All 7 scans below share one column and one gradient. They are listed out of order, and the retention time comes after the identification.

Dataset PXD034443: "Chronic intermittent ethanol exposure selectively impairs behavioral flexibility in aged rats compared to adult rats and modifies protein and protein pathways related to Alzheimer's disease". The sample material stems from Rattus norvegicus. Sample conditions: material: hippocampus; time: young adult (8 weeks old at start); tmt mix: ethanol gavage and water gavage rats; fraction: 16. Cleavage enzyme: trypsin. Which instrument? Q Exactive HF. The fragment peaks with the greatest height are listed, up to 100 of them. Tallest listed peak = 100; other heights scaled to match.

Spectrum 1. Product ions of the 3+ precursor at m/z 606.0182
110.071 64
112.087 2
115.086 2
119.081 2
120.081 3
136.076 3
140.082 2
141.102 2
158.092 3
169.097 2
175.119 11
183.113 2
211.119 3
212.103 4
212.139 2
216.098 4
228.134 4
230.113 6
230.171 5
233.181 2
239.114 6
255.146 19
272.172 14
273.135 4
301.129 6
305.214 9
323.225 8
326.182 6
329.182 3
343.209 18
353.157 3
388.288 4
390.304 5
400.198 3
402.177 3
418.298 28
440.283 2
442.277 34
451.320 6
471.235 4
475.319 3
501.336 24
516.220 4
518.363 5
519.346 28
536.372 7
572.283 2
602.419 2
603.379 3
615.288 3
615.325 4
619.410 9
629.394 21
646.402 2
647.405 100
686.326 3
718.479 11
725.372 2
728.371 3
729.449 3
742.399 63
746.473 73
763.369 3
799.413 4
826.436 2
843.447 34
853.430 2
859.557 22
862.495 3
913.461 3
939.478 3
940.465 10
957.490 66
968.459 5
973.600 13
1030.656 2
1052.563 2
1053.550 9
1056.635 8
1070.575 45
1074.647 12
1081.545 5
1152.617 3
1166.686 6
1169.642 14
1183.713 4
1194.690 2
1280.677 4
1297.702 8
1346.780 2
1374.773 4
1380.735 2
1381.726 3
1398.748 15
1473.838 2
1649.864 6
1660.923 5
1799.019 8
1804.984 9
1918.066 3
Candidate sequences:
* (+304.21)-LTQVLNTHYVAPR, 0.99
Identified fragments:
175.119 → y1+ +R
272.172 → y2+ +P
343.209 → y3+ +A
442.277 → y4+ +V
742.399 → y6+ +HY
843.447 → y7+ +T
957.490 → y8+ +N
1070.575 → y9+ +L
1169.642 → y10+ +V
1297.702 → y11+ +Q
1398.748 → y12+ +T
418.298 → b1+ +(+304.21)-L
519.346 → b2+ +T
647.405 → b3+ +Q
746.473 → b4+ +V
859.557 → b5+ +L
973.600 → b6+ +N
1074.647 → b7+ +T
1374.773 → b9+ +HY
1473.838 → b10+ +V
158.092 → y1-NH3+
255.146 → y2-NH3+
326.182 → y3-NH3+
725.372 → y6-NH3+
939.478 → y8-H2O+
940.465 → y8-NH3+
1052.563 → y9-H2O+
1053.550 → y9-NH3+
1152.617 → y10-NH3+
1280.677 → y11-NH3+
1380.735 → y12-H2O+
1381.726 → y12-NH3+
501.336 → b2-H2O+
629.394 → b3-H2O+
729.449 → b4-NH3+
1056.635 → b7-H2O+
1194.690 → b8-NH3+
390.304 → a1+
619.410 → a3+
718.479 → a4+
1346.780 → a9+
141.102 → AP-CO internal
169.097 → AP internal
211.119 → TH-CO internal
212.103 → TQ-H2O internal
216.098 → NT internal
228.134 → QV internal
230.113 → TQ internal
239.114 → TH internal
273.135 → HY-CO internal
301.129 → HY internal
329.182 → TQV internal
353.157 → NTH internal
400.198 → HYV internal
402.177 → THY internal
471.235 → HYVA internal
516.220 → NTHY internal
110.071 → imm. H
112.087 → imm. R-NH3
136.076 → imm. Y
305.214 → whole tag
Retention time: 59.6 min

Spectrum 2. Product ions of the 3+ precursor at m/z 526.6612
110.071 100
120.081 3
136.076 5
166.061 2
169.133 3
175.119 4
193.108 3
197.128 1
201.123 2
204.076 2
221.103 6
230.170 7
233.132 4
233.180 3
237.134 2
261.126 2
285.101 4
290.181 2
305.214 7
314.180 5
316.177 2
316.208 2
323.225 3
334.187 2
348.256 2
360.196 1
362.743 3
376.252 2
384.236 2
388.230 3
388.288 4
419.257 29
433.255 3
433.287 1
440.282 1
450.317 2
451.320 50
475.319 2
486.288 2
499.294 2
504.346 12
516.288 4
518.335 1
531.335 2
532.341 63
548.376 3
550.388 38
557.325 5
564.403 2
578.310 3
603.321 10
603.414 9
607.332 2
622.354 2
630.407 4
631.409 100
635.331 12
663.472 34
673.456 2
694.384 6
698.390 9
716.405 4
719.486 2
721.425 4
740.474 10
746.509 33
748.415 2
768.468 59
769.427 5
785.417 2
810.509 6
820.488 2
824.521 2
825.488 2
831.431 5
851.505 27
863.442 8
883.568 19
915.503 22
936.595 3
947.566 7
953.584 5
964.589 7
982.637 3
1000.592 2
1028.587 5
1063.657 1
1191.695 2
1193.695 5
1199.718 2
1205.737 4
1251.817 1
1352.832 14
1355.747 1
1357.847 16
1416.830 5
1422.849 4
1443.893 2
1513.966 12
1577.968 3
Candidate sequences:
* (+304.21)-NIVHM(+15.99)LVK(+304.21), 0.99
Identified fragments:
451.320 → y1+ +K(+304.21)
550.388 → y2+ +V
663.472 → y3+ +L
810.509 → y4+ +M(+15.99)
947.566 → y5+ +H
419.257 → b1+ +(+304.21)-N
532.341 → b2+ +I
631.409 → b3+ +V
768.468 → b4+ +H
915.503 → b5+ +M(+15.99)
1028.587 → b6+ +L
746.509 → y4-CH4SO+
883.568 → y5-CH4SO+
982.637 → y6-CH4SO+
851.505 → b5-CH4SO+
964.589 → b6-CH4SO+
1063.657 → b7-CH4SO+
504.346 → a2+
603.414 → a3+
740.474 → a4+
1000.592 → a6+
1577.968 → p+
233.132 → M(+15.99)L-CO internal
237.134 → VH internal
261.126 → M(+15.99)L internal
285.101 → HM(+15.99) internal
360.196 → M(+15.99)LV internal
110.071 → imm. H
305.214 → whole tag
Retention time: 50.2 min

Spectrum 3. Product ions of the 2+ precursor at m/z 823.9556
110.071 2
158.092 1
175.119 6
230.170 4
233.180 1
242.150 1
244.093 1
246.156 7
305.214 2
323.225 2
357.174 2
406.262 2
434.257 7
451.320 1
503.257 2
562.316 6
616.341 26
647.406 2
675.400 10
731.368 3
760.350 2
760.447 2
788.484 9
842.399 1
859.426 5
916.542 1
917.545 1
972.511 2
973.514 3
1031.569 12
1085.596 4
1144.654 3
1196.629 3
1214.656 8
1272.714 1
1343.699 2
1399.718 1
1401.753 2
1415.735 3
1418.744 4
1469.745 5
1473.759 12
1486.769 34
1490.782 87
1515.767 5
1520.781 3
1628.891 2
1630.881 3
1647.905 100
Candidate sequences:
* (+304.21)-EQLIQDLQEAR, 0.99
Identified fragments:
175.119 → y1+ +R
246.156 → y2+ +A
503.257 → y4+ +QE
616.341 → y5+ +L
731.368 → y6+ +D
859.426 → y7+ +Q
972.511 → y8+ +I
1085.596 → y9+ +L
434.257 → b1+ +(+304.21)-E
562.316 → b2+ +Q
675.400 → b3+ +L
788.484 → b4+ +I
916.542 → b5+ +Q
1031.569 → b6+ +D
1144.654 → b7+ +L
1272.714 → b8+ +Q
1401.753 → b9+ +E
158.092 → y1-NH3+
842.399 → y7-NH3+
1196.629 → y10-NH3+
406.262 → a1+
647.406 → a3+
357.174 → IQD internal
305.214 → whole tag
917.545 → b5+ isotope
Retention time: 69.3 min

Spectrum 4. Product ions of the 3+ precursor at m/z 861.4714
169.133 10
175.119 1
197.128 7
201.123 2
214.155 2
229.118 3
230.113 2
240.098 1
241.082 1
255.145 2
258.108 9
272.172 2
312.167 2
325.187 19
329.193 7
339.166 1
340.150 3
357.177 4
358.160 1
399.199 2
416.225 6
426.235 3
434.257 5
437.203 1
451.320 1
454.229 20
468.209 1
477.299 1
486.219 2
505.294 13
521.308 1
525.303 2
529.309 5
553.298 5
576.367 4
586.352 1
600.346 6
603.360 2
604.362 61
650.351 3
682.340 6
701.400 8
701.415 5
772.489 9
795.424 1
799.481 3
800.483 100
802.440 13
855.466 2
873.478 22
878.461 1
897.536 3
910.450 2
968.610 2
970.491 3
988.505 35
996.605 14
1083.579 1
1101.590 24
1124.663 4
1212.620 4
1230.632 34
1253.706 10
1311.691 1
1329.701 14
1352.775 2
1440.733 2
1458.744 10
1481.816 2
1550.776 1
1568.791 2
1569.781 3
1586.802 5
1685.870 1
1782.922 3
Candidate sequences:
* (+304.21)-EAVPVPVQEVEIDATTALSGPR, 0.99
Identified fragments:
175.119 → y1+ +R
272.172 → y2+ +P
329.193 → y3+ +G
416.225 → y4+ +S
529.309 → y5+ +L
600.346 → y6+ +A
701.400 → y7+ +T
802.440 → y8+ +T
873.478 → y9+ +A
988.505 → y10+ +D
1101.590 → y11+ +I
1230.632 → y12+ +E
1329.701 → y13+ +V
1458.744 → y14+ +E
1586.802 → y15+ +Q
1685.870 → y16+ +V
1782.922 → y17+ +P
434.257 → b1+ +(+304.21)-E
505.294 → b2+ +A
604.362 → b3+ +V
701.415 → b4+ +P
800.483 → b5+ +V
897.536 → b6+ +P
996.605 → b7+ +V
1124.663 → b8+ +Q
1253.706 → b9+ +E
1352.775 → b10+ +V
1481.816 → b11+ +E
255.145 → y2-NH3+
312.167 → y3-NH3+
399.199 → y4-NH3+
970.491 → y10-H2O+
1083.579 → y11-H2O+
1212.620 → y12-H2O+
1311.691 → y13-H2O+
1440.733 → y14-H2O+
1568.791 → y15-H2O+
1569.781 → y15-NH3+
586.352 → b3-H2O+
477.299 → a2+
576.367 → a3+
772.489 → a5+
968.610 → a7+
855.466 → p-H2O+++
169.133 → VP-CO internal
197.128 → VP internal
201.123 → LS internal
229.118 → EV internal
230.113 → QE-CO internal
240.098 → QE-H2O internal
258.108 → QE internal
325.187 → PVQ internal
339.166 → VQE-H2O internal
340.150 → EVE-H2O internal
357.177 → VQE internal
358.160 → EVE internal
454.229 → PVQE internal
486.219 → QEVE internal
521.308 → PVPVQ internal
553.298 → PVQEV internal
650.351 → PVPVQE internal
682.340 → PVQEVE internal
Retention time: 93.5 min

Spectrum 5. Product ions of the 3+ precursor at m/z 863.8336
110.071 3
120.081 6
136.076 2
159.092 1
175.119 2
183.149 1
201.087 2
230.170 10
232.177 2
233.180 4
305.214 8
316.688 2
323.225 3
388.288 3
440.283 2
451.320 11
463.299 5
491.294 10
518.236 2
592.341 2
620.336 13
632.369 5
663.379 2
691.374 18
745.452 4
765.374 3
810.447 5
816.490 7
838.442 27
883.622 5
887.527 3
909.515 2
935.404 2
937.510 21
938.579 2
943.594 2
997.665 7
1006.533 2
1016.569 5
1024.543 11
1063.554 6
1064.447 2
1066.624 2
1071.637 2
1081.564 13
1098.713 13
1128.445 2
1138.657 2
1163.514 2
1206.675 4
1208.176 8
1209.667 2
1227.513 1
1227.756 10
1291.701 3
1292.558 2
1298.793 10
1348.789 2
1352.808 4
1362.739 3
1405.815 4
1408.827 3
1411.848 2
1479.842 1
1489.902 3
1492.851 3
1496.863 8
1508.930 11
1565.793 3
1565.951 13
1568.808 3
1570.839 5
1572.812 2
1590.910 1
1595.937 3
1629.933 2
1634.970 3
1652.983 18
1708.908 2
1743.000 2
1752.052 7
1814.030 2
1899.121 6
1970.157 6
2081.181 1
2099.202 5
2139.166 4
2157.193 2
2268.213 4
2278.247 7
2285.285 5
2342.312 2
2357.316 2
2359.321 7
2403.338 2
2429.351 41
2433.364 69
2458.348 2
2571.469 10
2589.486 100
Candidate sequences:
* (+304.21)-WEAFVSGPLAETNK(+304.21)K(+304.21), 0.99
Identified fragments:
451.320 → y1+ +K(+304.21)
883.622 → y2+ +K(+304.21)
997.665 → y3+ +N
1098.713 → y4+ +T
1227.756 → y5+ +E
1298.793 → y6+ +A
1508.930 → y8+ +PL
1565.951 → y9+ +G
1652.983 → y10+ +S
1752.052 → y11+ +V
1899.121 → y12+ +F
1970.157 → y13+ +A
2099.202 → y14+ +E
491.294 → b1+ +(+304.21)-W
620.336 → b2+ +E
691.374 → b3+ +A
838.442 → b4+ +F
937.510 → b5+ +V
1024.543 → b6+ +S
1081.564 → b7+ +G
1291.701 → b9+ +PL
1362.739 → b10+ +A
2139.166 → b14+
1634.970 → y10-H2O+
2081.181 → y14-H2O+
1006.533 → b6-H2O+
1063.554 → b7-H2O+
463.299 → a1+
592.341 → a2+
663.379 → a3+
810.447 → a4+
909.515 → a5+
2589.486 → p+
120.081 → imm. F
159.092 → imm. W
305.214 → whole tag
Retention time: 78.0 min

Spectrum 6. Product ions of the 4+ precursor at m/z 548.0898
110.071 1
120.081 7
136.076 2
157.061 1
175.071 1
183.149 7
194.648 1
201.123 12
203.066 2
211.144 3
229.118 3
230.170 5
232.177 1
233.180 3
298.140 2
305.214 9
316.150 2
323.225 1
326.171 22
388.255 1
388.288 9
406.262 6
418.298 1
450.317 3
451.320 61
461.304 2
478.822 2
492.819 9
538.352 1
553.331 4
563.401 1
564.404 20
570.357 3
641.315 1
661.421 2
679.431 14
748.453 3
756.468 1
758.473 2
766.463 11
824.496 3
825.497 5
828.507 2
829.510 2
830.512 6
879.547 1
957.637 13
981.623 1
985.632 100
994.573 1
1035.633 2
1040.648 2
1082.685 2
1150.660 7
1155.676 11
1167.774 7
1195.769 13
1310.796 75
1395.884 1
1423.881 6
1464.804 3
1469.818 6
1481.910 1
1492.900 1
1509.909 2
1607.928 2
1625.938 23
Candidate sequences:
* (+304.21)-TFK(+304.21)PIDLSDLK(+304.21), 0.99
Identified fragments:
451.320 → y1+ +K(+304.21)
564.404 → y2+ +L
679.431 → y3+ +D
766.463 → y4+ +S
879.547 → y5+ +L
994.573 → y6+ +D
406.262 → b1+ +(+304.21)-T
553.331 → b2+ +F
985.632 → b3+ +K(+304.21)
1082.685 → b4+ +P
1195.769 → b5+ +I
1310.796 → b6+ +D
1423.881 → b7+ +L
1625.938 → b9+ +SD
661.421 → y3-H2O+
748.453 → y4-H2O+
1492.900 → b8-H2O+
1607.928 → b9-H2O+
957.637 → a3+
1167.774 → a5+
1395.884 → a7+
175.071 → SD-CO internal
183.149 → PI-CO internal
201.123 → LS internal
203.066 → SD internal
211.144 → PI internal
229.118 → ID internal
298.140 → DLS-H2O internal
316.150 → DLS internal
326.171 → PID internal
641.315 → PIDLSD internal
758.473 → K(+304.21)PID internal
120.081 → imm. F
305.214 → whole tag
Retention time: 78.1 min

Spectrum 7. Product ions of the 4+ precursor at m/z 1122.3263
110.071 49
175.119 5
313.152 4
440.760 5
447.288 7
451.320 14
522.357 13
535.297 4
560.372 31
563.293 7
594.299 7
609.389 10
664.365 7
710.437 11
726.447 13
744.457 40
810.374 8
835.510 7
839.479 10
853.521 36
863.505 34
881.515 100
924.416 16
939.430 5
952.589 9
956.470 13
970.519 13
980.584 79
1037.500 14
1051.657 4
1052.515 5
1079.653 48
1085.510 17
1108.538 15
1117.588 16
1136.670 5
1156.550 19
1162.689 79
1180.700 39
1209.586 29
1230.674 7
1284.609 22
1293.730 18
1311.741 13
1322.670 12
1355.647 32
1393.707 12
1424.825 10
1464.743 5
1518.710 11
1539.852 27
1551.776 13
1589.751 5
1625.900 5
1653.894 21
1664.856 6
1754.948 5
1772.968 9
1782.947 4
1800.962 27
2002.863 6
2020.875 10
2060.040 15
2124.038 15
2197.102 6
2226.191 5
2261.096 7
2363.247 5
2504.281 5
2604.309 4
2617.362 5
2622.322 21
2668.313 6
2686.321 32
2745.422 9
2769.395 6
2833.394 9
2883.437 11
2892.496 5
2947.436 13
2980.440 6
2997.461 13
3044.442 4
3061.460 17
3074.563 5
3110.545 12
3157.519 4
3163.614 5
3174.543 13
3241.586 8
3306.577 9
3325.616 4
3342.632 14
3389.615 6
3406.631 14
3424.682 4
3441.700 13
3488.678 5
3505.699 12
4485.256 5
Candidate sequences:
* (+304.21)-AALPSHVVTMLDNFPTNLHPM(+15.99)SQLSAAITALNSESNFAR, 0.99
Identified fragments:
175.119 → y1+ +R
594.299 → y5+
810.374 → y7+ +SE
924.416 → y8+ +N
1037.500 → y9+ +L
1108.538 → y10+ +A
1209.586 → y11+ +T
1322.670 → y12+ +I
1393.707 → y13+ +A
1464.743 → y14+ +A
1551.776 → y15+ +S
1664.856 → y16+ +L
2124.038 → y20+
2261.096 → y21+ +H
2686.321 → y25+
2833.394 → y26+ +F
2947.436 → y27+ +N
3306.577 → y30+ +MLD
447.288 → b2+ +(+304.21)-AA
560.372 → b3+ +L
744.457 → b5+ +PS
881.515 → b6+ +H
980.584 → b7+ +V
1079.653 → b8+ +V
1180.700 → b9+ +T
1311.741 → b10+ +M
1424.825 → b11+ +L
1539.852 → b12+ +D
1653.894 → b13+ +N
1800.962 → b14+ +F
2226.191 → b18+
2363.247 → b19+ +H
2060.040 → y20-CH4SO+
2197.102 → y21-CH4SO+
2622.322 → y25-CH4SO+
2668.313 → y25-H2O+
2769.395 → y26-CH4SO+
2883.437 → y27-CH4SO+
3044.442 → y28-H2O+
3157.519 → y29-H2O+
3389.615 → y31-H2O+
3488.678 → y32-H2O+
726.447 → b5-H2O+
863.505 → b6-H2O+
1162.689 → b9-H2O+
1293.730 → b10-H2O+
1782.947 → b14-H2O+
853.521 → a6+
952.589 → a7+
1051.657 → a8+
1625.900 → a13+
1772.968 → a14+
313.152 → PTN internal
563.293 → PTNLH internal
110.071 → imm. H
Retention time: 94.9 min